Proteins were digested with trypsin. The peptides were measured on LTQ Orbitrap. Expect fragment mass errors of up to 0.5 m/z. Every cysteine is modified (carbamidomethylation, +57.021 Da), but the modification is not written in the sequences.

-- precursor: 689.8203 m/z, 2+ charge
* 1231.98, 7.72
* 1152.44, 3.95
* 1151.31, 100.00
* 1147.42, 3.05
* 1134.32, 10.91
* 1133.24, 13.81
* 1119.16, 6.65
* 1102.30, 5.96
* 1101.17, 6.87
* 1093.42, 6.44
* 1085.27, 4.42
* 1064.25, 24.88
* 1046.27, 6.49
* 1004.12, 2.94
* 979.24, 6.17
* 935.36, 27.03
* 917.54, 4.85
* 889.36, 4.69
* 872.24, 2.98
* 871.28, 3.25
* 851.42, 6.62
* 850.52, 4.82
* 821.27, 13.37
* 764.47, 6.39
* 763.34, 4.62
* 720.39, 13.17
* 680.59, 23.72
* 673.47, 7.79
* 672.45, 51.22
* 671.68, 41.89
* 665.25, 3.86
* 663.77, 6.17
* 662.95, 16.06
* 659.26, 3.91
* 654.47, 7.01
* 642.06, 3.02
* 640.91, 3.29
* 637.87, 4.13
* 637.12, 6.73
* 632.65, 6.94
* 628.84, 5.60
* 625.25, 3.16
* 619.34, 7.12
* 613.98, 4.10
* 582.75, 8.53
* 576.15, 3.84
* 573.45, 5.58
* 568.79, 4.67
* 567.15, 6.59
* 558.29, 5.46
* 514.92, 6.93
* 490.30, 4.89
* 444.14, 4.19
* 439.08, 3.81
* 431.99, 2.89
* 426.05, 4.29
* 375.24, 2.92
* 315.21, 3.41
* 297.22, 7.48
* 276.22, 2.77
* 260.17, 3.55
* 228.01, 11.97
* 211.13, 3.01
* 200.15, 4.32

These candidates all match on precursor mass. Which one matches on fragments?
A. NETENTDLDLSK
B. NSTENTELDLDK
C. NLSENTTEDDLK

It is C, NLSENTTEDDLK.

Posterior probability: 0.99
Explained peaks: 1151.31 (y10), 935.36 (y8), 1064.25 (y9), 680.59 (precursor-H2O++), 1133.24 (y10-H2O), 821.27 (y7), 720.39 (y6), 228.01 (b2), 1134.32 (y10-H2O isotope), 619.34 (y5), 1046.27 (y9-H2O), 558.29 (b5), 490.30 (y4), 889.36 (b8), 200.15 (a2), 426.05 (b4-H2O), 444.14 (b4), 1152.44 (y10 isotope), 659.26 (b6), 576.15 (y10++), 260.17 (y2), 315.21 (b3), 871.28 (b8-H2O), 211.13 (b2-NH3), 375.24 (y3)